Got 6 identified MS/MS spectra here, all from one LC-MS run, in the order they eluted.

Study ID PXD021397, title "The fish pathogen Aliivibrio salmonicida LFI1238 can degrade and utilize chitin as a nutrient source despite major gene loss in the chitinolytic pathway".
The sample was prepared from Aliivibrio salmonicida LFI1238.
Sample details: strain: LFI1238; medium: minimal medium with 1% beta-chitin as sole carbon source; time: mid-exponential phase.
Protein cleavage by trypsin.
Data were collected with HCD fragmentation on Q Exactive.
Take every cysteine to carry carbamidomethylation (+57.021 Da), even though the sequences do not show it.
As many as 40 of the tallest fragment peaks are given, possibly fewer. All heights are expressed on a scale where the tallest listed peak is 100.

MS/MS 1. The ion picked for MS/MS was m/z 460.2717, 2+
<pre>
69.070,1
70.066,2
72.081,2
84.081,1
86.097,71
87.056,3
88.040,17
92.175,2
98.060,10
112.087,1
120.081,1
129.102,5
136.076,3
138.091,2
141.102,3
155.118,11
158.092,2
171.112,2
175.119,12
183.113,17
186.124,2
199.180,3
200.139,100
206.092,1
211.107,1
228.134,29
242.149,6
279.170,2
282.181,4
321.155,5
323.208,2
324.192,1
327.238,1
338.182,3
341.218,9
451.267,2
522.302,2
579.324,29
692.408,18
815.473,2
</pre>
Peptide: NLIGAIYR
Conf.: firm, 99%
Also possible: n/a
Labelled peaks:
  200.139 a2
  86.097 imm L/I
  228.134 b2
  579.324 y5
  692.408 y6
  175.119 y1
  341.218 b3
  242.149 int(IGA)
  321.155 y2-NH3
  87.056 a1
  136.076 imm Y
  338.182 y2
  522.302 y4
  158.092 y1-NH3
  171.112 int(IG)
  323.208 b3-H2O
  451.267 y3
  324.192 b3-NH3
  112.087 imm R-NH3
  211.107 b2-NH3

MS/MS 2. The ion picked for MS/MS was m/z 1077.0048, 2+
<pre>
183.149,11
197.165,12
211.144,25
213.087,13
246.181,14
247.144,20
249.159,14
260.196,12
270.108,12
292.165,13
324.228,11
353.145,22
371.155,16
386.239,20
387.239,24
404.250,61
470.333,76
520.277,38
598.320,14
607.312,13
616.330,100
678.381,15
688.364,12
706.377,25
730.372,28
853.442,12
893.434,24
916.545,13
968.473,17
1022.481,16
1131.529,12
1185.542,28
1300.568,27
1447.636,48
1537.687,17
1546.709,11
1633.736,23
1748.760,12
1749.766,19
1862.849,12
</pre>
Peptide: KYLDSVFDYEYNPDGTVK
Conf.: firm, 99%
Also possible: n/a
Labelled peaks:
  616.330 y6
  404.250 y4
  1447.636 y12
  520.277 b4
  1185.542 y10
  730.372 y7
  1300.568 y11
  706.377 b6
  387.239 b3-H2O
  893.434 y8
  1633.736 y14
  386.239 y4-H2O
  247.144 int(VF)
  1749.766 b14
  968.473 b8
  1537.687 b12
  1022.481 y9
  371.155 int(PDGT)
  678.381 a6
  246.181 y2
  598.320 y6-H2O
  292.165 b2
  213.087 int(PD)
  607.312 b5
  270.108 int(PDG)
  853.442 b7
  688.364 b6-H2O
  1748.760 y15
  1131.529 b9
  1546.709 y13

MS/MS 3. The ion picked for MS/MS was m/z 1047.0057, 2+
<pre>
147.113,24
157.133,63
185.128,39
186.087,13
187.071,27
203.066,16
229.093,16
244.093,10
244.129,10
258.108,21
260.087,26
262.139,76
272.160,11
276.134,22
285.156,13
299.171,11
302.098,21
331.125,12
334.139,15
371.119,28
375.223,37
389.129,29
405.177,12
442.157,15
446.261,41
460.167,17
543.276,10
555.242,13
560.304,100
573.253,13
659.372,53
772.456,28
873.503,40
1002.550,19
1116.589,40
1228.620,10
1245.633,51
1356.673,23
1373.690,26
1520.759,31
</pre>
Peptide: AISDGEFQENETLVNAIDK
Conf.: firm, 99%
Also possible: n/a
Labelled peaks:
  560.304 y5
  262.139 y2
  157.133 a2
  659.372 y6
  1245.633 y11
  446.261 y4
  873.503 y8
  1116.589 y10
  185.128 b2
  375.223 y3
  1520.759 y13
  389.129 int(SDGE)
  772.456 y7
  187.071 int(GE)
  1373.690 y12
  260.087 int(SDG)
  147.113 y1
  1356.673 y12-NH3
  276.134 int(FQ)
  302.098 int(DGE)
  258.108 int(QE)
  1002.550 y9
  203.066 int(SD)
  334.139 int(GEF)
  573.253 b6
  555.242 b6-H2O
  186.087 int(NA)
  285.156 int(VNA)
  405.177 int(EFQ)
  272.160 b3
  299.171 int(NAI)
  244.093 int(EN)
  543.276 y5-NH3
  244.129 y2-H2O

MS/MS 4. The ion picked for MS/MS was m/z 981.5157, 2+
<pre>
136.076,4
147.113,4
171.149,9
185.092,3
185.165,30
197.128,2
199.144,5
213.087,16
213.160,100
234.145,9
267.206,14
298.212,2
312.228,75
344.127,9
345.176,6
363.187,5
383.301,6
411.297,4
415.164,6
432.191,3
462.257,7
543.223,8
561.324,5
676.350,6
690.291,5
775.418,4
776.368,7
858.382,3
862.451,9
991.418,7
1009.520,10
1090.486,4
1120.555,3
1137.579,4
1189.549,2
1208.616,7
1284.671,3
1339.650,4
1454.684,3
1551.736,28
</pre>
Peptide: VLVVPDMAQFSVDVVESK
Conf.: firm, 99%
Also possible: n/a
Labelled peaks:
  213.160 b2
  312.228 b3
  185.165 a2
  1551.736 y14
  213.087 int(PD)
  1009.520 y9
  234.145 y2
  862.451 y8
  171.149 int(VV-CO)
  344.127 int(PDM)
  543.223 int(PDMAQ)
  776.368 y14²⁺
  462.257 y4
  1208.616 y11
  415.164 int(PDMA)
  676.350 y6
  383.301 a4
  345.176 y3-H2O
  199.144 int(VV)
  363.187 y3
  561.324 y5
  690.291 int(PDMAQF)
  1137.579 y10
  411.297 b4
  1339.650 y12
  775.418 y7
  147.113 y1
  1120.555 y10-NH3
  185.092 int(PD-CO)
  1454.684 y13
  197.128 int(VP)

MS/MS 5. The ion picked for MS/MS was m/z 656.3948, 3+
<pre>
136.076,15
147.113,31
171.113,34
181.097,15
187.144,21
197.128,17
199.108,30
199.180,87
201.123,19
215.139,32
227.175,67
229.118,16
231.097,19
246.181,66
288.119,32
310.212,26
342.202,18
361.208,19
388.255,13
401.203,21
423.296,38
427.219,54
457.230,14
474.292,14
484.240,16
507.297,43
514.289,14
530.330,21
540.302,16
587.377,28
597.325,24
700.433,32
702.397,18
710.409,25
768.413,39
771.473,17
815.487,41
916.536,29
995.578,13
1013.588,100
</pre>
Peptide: LIITITEGIPTLDLLDVK
Conf.: firm, 99%
Also possible: n/a
Labelled peaks:
  1013.588 y9
  199.180 a2
  227.175 b2
  246.181 y2
  427.219 int(PTLD)
  507.297 y9²⁺
  815.487 y7
  423.296 b4-H2O
  171.113 int(GI)
  215.139 int(IT)
  288.119 int(TEG)
  147.113 y1
  199.108 int(PT)
  916.536 y8
  587.377 y5
  187.144 int(IT-CO)
  401.203 int(ITEG)
  231.097 int(TE)
  361.208 y3
  702.397 y6
  342.202 int(LDL)
  197.128 int(IT-H2O)
  229.118 int(LD)
  540.302 int(PTLDL)
  181.097 int(PT-H2O)
  457.230 int(DLLD)
  474.292 y4
  995.578 y9-H2O
Probable co-eluting peptide: ISGYMLESALEAGLAAAGLK [z=3] - b2 201.123, y4 388.255, y6 530.330, y8 700.433, y9 771.473

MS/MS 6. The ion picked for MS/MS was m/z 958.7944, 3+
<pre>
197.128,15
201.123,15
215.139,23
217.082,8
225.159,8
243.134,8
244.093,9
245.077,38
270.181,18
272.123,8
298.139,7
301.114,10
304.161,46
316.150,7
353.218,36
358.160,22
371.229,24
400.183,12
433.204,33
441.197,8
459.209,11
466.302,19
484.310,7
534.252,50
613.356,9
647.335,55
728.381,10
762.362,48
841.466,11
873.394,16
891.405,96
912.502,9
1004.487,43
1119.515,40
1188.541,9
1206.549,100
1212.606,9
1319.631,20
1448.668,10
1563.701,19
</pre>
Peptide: GVITLEDLADQGVDELSDIEDLTEER
Conf.: firm, 99%
Also possible: n/a
Labelled peaks:
  1206.549 y10
  891.405 y7
  647.335 y5
  534.252 y4
  762.362 y6
  304.161 y2
  1004.487 y8
  1119.515 y9
  245.077 int(ED)
  353.218 b4-H2O
  433.204 y3
  371.229 b4
  215.139 int(IT)
  358.160 int(LED)
  1319.631 y11
  466.302 b5-H2O
  1563.701 y13
  270.181 b3
  873.394 y7-H2O
  197.128 int(IT-H2O)
  201.123 int(LS)
  400.183 int(DQGV)
  459.209 int(TLED)
  841.466 b8
  301.114 int(DQG)
  1448.668 y12
  728.381 b7
  1212.606 b12
  912.502 b9
  1188.541 y10-H2O
  613.356 b6
  244.093 int(DQ)
  217.082 int(ED-CO)
  243.134 int(LE)
  272.123 int(GVD)
  484.310 b5
  316.150 int(LSD)
  298.139 int(LSD-H2O)